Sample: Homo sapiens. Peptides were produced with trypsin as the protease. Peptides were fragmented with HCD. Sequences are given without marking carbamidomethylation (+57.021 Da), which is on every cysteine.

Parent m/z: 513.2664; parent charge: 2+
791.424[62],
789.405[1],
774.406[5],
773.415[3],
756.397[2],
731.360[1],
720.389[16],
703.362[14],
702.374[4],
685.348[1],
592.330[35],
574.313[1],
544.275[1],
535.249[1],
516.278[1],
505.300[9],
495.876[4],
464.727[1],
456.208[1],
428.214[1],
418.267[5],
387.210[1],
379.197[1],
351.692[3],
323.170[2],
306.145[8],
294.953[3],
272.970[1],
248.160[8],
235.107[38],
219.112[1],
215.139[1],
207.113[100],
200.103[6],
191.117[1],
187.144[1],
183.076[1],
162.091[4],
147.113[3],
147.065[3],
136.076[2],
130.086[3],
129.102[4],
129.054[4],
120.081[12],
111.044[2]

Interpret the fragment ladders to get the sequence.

The precursor has m/z 513.2664 and charge 2+, which gives a neutral mass of 1024.518 Da.

From the C-terminus, the y series, with water plus one proton (19.018) as its origin:
y1 147.113: +128.095 = K
y2 248.160: +101.047 = T
y4 418.267: +170.107 = a gap consistent with A + V, or G + L/I
y5 505.300: +87.033 = S
y6 592.330: +87.030 = S
y7 720.389: +128.059 = Q
y8 791.424: +71.035 = A
From the last y ion up to MH+: 234.10 = a gap consistent with A + Y, or F + S, or H + P

b ladder, starting at 1.007 for a proton, read from the N-terminus:
b2 235.107: +234.100 = a gap consistent with A + Y, or F + S, or H + P
b3 306.145: +71.038 = A

Together the steps give <gap 234.100>AQSS<gap 170.107>TK, with each open stretch written as its mass.

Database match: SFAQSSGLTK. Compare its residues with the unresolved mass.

The gap of 234.100 is SF, calculated 234.100.
The gap of 170.107 is GL, calculated 170.106.
The peptide's calculated mass is 1024.519 Da.

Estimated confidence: firm
Fragment matches:
ion	m/z
y1	147.113
y2	248.160
y4	418.267
y5	505.300
y6	592.330
y7	720.389
y8	791.424
b2	235.107
b3	306.145
y1-H2O	129.102
y1-NH3	130.086
y6-H2O	574.313
y7-H2O	702.374
y7-NH3	703.362
y7-H2O++	351.692
y8-H2O	773.415
y8-NH3	774.406
y8-H2O++	387.210
a2	207.113
LT-CO internal	187.144
FA-CO internal	191.117
AQ internal	200.103
LT internal	215.139
FA internal	219.112
immonium F	120.081